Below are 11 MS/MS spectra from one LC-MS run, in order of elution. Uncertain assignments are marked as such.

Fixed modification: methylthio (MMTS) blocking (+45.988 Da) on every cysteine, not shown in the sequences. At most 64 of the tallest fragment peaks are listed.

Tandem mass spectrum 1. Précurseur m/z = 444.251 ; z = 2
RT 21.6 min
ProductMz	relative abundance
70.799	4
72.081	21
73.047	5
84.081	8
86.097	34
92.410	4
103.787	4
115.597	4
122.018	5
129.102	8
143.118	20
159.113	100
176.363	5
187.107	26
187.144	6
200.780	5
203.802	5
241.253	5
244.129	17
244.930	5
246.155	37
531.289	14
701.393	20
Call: SVGIAVDAR
Confidence: confident, 99%
Elemental formula: C37H66N12O13
Species: Diaphorina citri
Stretches of unproven order: S1-V2, A5-D7, A8-R9
Identified fragments:
72.081	imm. V
86.097	imm. L/I
159.113	a2
187.107	b2
244.129	b3
246.155	y2
531.289	y5
701.393	y7

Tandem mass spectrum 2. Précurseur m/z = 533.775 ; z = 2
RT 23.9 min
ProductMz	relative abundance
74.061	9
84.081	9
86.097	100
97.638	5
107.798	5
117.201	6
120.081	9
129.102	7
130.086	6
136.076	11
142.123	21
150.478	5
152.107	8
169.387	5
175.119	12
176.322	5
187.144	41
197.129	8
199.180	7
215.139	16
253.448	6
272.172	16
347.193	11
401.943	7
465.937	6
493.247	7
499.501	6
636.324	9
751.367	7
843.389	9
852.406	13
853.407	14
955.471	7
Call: LTTDAAFAEK
Confidence: probable, 90%
Elemental formula: C47H75N11O17
Species: Diaphorina citri
Stretches of unproven order: L1-T2, A5-F7, A8-K10
Identified fragments:
74.061	imm. T
84.081	imm. K-NH3
86.097	imm. L/I
120.081	imm. F
129.102	y1-H2O
130.086	y1-NH3
187.144	a2
197.129	b2-H2O
215.139	b2
347.193	y3
636.324	y6
751.367	y7
852.406	y8

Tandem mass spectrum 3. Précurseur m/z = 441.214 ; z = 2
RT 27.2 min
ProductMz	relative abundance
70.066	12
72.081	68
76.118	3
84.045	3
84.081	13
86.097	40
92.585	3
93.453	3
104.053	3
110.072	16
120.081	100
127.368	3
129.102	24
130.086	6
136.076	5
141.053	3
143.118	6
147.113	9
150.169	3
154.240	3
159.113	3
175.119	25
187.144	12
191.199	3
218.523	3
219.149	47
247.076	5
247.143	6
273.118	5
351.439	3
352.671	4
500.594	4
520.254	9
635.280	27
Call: FVDMVDR
Confidence: likely, 80%
Alternatives: something else (unlikely, 20%)
Identified fragments:
72.081	imm. V
104.053	imm. M
120.081	imm. F
175.119	y1
219.149	a2
247.076	int(DM)
247.143	b2
273.118	y2-NH3
520.254	y4
635.280	y5

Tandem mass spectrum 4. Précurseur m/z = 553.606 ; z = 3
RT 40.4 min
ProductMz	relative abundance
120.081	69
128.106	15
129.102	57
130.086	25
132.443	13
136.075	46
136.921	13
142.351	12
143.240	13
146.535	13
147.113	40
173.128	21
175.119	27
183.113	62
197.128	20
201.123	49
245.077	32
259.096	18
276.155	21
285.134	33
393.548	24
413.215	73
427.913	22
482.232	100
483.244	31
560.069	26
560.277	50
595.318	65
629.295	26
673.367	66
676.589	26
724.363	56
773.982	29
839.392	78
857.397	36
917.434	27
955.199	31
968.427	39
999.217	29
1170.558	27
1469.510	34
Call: EVDRLEDELFHEK
Confidence: confident, 99%
Elemental formula: C72H111N19O26
Species: Diaphorina citri
Stretches of unproven order: E1-E6
Identified fragments:
120.081	imm. F
129.102	y1-H2O
130.086	y1-NH3
147.113	y1
201.123	a2
245.077	int(ED)
276.155	y2
285.134	int(FH)
413.215	y3
482.232	b4-H2O
560.277	y4
595.318	b5-H2O
673.367	y5
724.363	b6-H2O
839.392	b7-H2O
857.397	b7
917.434	y7
968.427	b8-H2O

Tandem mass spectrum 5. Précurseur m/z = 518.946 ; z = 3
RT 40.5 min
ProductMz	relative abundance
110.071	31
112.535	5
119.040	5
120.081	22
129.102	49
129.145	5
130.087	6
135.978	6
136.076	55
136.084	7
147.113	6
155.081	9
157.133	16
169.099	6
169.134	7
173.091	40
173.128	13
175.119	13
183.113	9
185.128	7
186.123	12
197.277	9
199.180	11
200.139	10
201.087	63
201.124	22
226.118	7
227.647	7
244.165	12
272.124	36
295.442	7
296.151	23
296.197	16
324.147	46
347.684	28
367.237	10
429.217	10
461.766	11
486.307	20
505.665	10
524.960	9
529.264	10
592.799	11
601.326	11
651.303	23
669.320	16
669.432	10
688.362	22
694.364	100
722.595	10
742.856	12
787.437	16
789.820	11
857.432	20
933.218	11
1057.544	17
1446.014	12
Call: AEAIISIYPVGHER
Confidence: probable, 90%
Alternatives: HWPFTVVSDGGKPK (unlikely, 10%)
Another sequence also explains some of the peaks.
Elemental formula: C70H111N19O21
Species: Diaphorina citri
Stretches of unproven order: A1-E2, S6-I7, P9-E13
Identified fragments (top candidate):
110.071	imm. H
136.076	imm. Y
157.133	int(AI-CO)
173.091	a2
173.128	int(IS-CO)
175.119	y1
183.113	int(IS-H2O)
185.128	int(AI)
201.087	b2
201.124	int(IS)
272.124	b3
347.684	y6++
429.217	y7++
694.364	y6
857.432	y7
1057.544	y9

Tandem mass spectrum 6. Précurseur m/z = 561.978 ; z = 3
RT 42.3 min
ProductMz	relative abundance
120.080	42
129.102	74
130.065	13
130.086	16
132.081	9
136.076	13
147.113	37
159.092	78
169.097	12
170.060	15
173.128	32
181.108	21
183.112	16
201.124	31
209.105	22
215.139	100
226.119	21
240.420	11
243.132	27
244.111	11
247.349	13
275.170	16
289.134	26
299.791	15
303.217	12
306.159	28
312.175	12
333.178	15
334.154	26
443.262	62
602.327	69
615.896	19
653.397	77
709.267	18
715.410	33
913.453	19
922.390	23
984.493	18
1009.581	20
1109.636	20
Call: IEWFVNNKPLPAGAK
Confidence: probable, 90%
Elemental formula: C80H122N20O20
Species: Diaphorina citri
Stretches of unproven order: I1-E2, W3-V5, N6-K8, P9-L10, P11-A12, G13-A14
Identified fragments:
120.080	imm. F
129.102	y1-H2O
130.086	y1-NH3
147.113	y1
159.092	imm. W
169.097	int(PA)
201.124	y2-NH3
215.139	a2
226.119	int(PAG)
243.132	b2
275.170	y3
306.159	int(WF-CO)
334.154	int(WF)
443.262	y5
653.397	y7
1009.581	y10

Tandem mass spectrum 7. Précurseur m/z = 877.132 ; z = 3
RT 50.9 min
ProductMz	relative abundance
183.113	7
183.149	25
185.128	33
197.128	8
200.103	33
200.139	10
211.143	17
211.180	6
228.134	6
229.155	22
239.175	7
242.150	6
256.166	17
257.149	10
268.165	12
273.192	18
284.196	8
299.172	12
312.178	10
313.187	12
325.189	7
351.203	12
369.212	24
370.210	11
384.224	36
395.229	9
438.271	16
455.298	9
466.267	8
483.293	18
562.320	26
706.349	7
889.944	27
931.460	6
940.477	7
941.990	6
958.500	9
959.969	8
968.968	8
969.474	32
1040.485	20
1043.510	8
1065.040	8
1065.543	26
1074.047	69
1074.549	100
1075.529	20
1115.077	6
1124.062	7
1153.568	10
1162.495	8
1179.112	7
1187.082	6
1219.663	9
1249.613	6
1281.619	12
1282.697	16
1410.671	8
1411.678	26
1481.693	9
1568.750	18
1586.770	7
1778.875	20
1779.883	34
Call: ALAQVPIGTPISAEQLAYEDHIHR
Confidence: confident, 99%
Elemental formula: C117H185N33O36
Stretches of unproven order: A1-L2, P6-I7, P10-I11, A17-D20, H21-I22, H23-R24
Identified fragments:
183.149	int(PI-CO)
185.128	b2
197.128	int(VP)
200.103	int(AQ)
200.139	int(QV-CO)
211.143	int(PI)
228.134	int(QV)
242.150	int(QL)
256.166	b3
268.165	int(PIG)
299.172	int(AQV)
312.178	y2
313.187	int(LAQ)
325.189	int(QVP)
369.212	int(PIGT)
384.224	b4
438.271	int(QVPI)
455.298	a5
466.267	b5-NH3
483.293	b5
562.320	y4
889.944	y15++
931.460	y16-H2O++
940.477	y16++
959.969	y17-H2O++
968.968	y17++
1040.485	y8
1065.040	y19-H2O++
1065.543	y19-NH3++
1074.047	y19++
1074.549	y19++ M+1
1115.077	y20-NH3++
1153.568	y9
1179.112	y21-NH3++
1281.619	y10
1410.671	y11
1481.693	y12
1568.750	y13
1778.875	y15
1779.883	y15 M+1

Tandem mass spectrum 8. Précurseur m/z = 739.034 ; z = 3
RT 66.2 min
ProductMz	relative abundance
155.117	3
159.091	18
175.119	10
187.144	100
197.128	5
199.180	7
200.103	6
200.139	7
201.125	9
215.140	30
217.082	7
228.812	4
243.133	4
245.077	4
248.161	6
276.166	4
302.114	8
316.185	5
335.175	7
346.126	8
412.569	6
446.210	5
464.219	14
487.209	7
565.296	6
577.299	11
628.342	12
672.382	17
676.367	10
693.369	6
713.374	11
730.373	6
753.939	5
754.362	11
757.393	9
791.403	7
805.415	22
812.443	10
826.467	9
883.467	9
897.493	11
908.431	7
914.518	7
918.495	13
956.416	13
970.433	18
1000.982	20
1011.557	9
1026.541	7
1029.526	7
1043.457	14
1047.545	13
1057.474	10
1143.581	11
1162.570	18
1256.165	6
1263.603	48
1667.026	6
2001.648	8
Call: TIWDWEQLNDNKPIWTR
Confidence: probable, 90%
Elemental formula: C102H147N27O29
Species: Diaphorina citri
Stretches of unproven order: T1-I2, W3-W5, E6-L8, N9-D10, N11-K12, P13-W15
Identified fragments:
159.091	imm. W
175.119	y1
187.144	a2
197.128	b2-H2O
215.140	b2
276.166	y2
672.382	y5
757.393	y12++
897.493	y7-NH3
914.518	y7
1000.982	y15++
1143.581	y9
Probably co-isolated: TLTDELEVIEGMK/2 at m/z 739.38, with b3 316.185, y3 335.175, y4 464.219, y5 577.299, y6 676.367, y7 805.415, y8 918.495, y9 1047.545, y10 1162.570

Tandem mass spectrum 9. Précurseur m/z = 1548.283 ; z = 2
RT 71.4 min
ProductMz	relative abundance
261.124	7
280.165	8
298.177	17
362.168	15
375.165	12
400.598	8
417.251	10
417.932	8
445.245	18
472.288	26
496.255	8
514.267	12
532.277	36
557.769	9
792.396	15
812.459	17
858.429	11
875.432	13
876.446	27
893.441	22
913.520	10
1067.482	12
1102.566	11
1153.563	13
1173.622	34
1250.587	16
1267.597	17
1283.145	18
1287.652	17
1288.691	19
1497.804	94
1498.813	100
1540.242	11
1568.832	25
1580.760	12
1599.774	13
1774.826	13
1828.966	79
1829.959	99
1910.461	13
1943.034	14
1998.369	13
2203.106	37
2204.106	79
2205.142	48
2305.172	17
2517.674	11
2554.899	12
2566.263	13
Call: SPLFSPYTPYNPYAPINPYTGSPVPVTR
Confidence: confident, 99%
Elemental formula: C147H211N33O41
Species: Diaphorina citri
Stretches of unproven order: S1-L3, P6-Y7, P9-Y10, P12-Y13, P15-I16, P18-Y19, G21-V24, P25-R28
Identified fragments:
261.124	int(PY)
280.165	b3-H2O
298.177	b3
375.165	int(PYN)
417.251	a4
445.245	b4
472.288	y4
514.267	b5-H2O
532.277	b5
792.396	b7
812.459	y8
875.432	b8-H2O
893.441	b8
913.520	y9
1153.563	b10
1173.622	y11
1250.587	b11-NH3
1267.597	b11
1287.652	y12
1497.804	y14
1498.813	y14 M+1
1568.832	y15
1580.760	b14-H2O
1828.966	y17
1829.959	y17 M+1
1943.034	y18
2203.106	y20
2204.106	y20 M+1

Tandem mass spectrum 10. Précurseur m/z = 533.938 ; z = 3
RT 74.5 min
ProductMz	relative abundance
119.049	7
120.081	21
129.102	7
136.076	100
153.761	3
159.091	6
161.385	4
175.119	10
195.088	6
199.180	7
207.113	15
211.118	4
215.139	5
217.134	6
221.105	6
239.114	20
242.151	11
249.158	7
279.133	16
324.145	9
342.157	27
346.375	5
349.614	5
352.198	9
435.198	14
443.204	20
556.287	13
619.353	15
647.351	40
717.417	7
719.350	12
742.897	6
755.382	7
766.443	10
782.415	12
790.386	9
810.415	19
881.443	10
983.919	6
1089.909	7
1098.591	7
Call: YRDVLYAYITHW
Confidence: confident, 99%
Elemental formula: C78H106N18O19
Species: Diaphorina citri
Stretches of unproven order: Y1-D3, V4-L5, H11-W12
Identified fragments:
136.076	imm. Y
159.091	imm. W
211.118	int(TH-CO)
215.139	int(IT)
221.105	int(TH-H2O)
239.114	int(TH)
324.145	y2-H2O
342.157	y2
352.198	int(ITH)
435.198	b3
443.204	y3
556.287	y4
619.353	a5
647.351	b5
719.350	y5
782.415	a6
790.386	y6
810.415	b6
881.443	b7

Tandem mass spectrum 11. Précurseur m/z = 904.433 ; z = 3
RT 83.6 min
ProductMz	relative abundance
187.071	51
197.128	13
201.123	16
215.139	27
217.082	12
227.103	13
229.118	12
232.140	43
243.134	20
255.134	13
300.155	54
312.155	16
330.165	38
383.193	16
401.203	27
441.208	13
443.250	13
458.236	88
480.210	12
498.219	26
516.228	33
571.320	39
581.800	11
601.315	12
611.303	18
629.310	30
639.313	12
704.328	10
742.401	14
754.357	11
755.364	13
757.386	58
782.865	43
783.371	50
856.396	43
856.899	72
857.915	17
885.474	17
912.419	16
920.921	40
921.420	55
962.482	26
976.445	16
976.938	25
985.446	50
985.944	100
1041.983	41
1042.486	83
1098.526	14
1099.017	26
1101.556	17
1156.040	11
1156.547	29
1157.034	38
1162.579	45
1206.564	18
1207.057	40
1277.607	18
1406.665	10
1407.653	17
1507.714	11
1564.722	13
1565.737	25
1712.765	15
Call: DALTDLLEEFGTEDGGYKGELPEGR
Confidence: confident, 99%
Elemental formula: C117H179N29O45
Species: Diaphorina citri
Stretches of unproven order: D1-A2, G15-Y17, G19-E20, P22-E23, G24-R25
Identified fragments:
187.071	b2
197.128	int(LT-H2O)
201.123	int(DL-CO)
215.139	int(LT)
217.082	int(TD)
227.103	int(PE)
229.118	int(DL)
232.140	y2
243.134	int(LE)
300.155	b3
312.155	int(LTD-H2O)
330.165	int(LTD)
383.193	b4-H2O
401.203	b4
441.208	y4-NH3
443.250	y8++
458.236	y4
498.219	b5-H2O
516.228	b5
571.320	y5
581.800	y11++
611.303	b6-H2O
629.310	b6
639.313	y12++
742.401	b7
754.357	y14++
757.386	y7
782.865	y15++
783.371	y15++ M+1
856.396	y16++
856.899	y16++ M+1
885.474	y8
912.419	y17-NH3++
920.921	y17++
921.420	y17++ M+1
976.445	y18-H2O++
976.938	y18-NH3++
985.446	y18++
985.944	y18++ M+1
1041.983	y19++
1042.486	y19++ M+1
1098.526	y20++
1156.040	y21++
1156.547	y21++ M+1
1162.579	y11
1206.564	y22++
1207.057	y22++ M+1
1277.607	y12
1406.665	y13
1507.714	y14
1564.722	y15

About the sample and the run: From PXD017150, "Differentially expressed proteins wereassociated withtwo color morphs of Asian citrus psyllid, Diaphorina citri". The sample is from Diaphorina citri. Proteins were proteolysed with trypsin. The experiment used Q Exactive as its mass spectrometer.